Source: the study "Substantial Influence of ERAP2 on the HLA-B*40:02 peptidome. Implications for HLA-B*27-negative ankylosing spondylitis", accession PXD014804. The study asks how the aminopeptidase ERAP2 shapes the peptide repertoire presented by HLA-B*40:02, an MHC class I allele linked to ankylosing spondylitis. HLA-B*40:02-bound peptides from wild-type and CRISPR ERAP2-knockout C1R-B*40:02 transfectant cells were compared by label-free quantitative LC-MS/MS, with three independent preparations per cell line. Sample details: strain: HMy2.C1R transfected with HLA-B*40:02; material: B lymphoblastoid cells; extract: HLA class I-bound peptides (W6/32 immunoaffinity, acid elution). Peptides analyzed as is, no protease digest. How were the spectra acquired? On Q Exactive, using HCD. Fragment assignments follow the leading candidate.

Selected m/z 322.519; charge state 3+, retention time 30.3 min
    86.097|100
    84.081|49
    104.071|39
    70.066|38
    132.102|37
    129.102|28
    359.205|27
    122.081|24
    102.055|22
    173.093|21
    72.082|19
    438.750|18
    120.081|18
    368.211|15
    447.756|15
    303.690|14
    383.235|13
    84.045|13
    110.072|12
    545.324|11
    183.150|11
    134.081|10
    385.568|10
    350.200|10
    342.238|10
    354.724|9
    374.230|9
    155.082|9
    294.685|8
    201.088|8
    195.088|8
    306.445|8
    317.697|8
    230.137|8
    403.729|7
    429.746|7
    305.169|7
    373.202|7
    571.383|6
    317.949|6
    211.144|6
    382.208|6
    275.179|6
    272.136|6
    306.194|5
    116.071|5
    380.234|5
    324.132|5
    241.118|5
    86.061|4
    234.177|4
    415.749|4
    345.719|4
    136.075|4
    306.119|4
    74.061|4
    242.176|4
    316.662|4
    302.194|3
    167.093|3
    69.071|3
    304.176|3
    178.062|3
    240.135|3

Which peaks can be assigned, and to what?
132.102 y(1) +L | 342.238 y(3) +PI | 571.383 y(5) +TK | 354.724 y(6) 2+ +H | 383.235 y(7) 2+ +G | 447.756 y(8) 2+ +E | 201.088 b(2) +AE | 345.719 y(6)-H2O 2+ | 374.230 y(7)-H2O 2+ | 438.750 y(8)-H2O 2+ | 173.093 a(2) | 306.119 internal-EGH-H2O | 324.132 internal-EGH | 70.066 Imm-P | 74.061 Imm-T | 84.045 Imm-E-H2O | 84.081 Imm-K-NH3 | 86.097 Imm-L/I | 102.055 Imm-E | 110.072 Imm-H

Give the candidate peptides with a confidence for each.
  AEGHTKPIL [confident, 99%]

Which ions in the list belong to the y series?
y1, y3, y5, y6, y7 and y8.